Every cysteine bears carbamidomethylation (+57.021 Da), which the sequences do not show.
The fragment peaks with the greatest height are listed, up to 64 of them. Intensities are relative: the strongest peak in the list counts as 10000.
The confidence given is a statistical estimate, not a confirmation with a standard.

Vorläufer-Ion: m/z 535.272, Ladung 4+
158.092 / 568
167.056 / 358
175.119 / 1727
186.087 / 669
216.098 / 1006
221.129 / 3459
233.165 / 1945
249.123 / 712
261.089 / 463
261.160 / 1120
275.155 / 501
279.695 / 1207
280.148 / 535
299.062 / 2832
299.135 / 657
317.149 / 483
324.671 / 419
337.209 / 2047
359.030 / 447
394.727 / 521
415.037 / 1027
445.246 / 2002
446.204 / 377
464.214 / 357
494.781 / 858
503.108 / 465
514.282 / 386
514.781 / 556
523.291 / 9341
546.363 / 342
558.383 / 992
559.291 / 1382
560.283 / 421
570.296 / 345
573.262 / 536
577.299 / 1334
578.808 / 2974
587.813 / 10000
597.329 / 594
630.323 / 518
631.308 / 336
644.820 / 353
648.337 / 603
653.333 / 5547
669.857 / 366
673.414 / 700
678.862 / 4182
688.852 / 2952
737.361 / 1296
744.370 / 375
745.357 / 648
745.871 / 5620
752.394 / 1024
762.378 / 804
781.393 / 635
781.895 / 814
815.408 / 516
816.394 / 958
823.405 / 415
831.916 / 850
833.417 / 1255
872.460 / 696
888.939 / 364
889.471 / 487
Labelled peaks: 175.119 y1, 558.383 y4, 279.695 y4^2+, 673.414 y5, 337.209 y5^2+, 394.727 y6^2+, 445.246 y7^2+, 494.781 y8^2+, 523.291 y9^2+, 587.813 y10^2+, 653.333 y11^2+, 688.852 y12^2+, 745.871 y13^2+, 781.393 y14^2+, 831.916 y15^2+, 888.939 y16^2+, 261.160 b2, 577.299 b5, 648.337 b6, 762.378 b7, 833.417 b8, 158.092 y1-NH3, 872.460 y7-NH3, 514.282 y9-H2O^2+, 514.781 y9-NH3^2+, 578.808 y10-H2O^2+, 644.820 y11-NH3^2+, 737.361 y13-NH3^2+, 823.405 y15-NH3^2+, 559.291 b5-H2O, 630.323 b6-H2O, 631.308 b6-NH3, 744.370 b7-H2O, 745.357 b7-NH3, 815.408 b8-H2O, 816.394 b8-NH3, 233.165 a2, 186.087 AN internal, 216.098 TN internal, 221.129 FT-CO internal, 249.123 FT internal, 261.089 ME internal, 464.214 FTNT internal, 781.895 y14^2+ isotope
ID: IFTNTANAMEGVTDDVKRR
P(correct): 0.99
Competing matches: none in contention
Modifications: none; Formula: C89H148N28O31S; Share of listed intensity explained: 81%; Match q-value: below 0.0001; Precursor neutral mass: 2137.059 Da; Residues the ladder does not order: I1-F2, V16-R18

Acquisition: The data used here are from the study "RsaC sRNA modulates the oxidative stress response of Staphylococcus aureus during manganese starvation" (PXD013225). Taxon: Staphylococcus aureus. Enzyme: trypsin.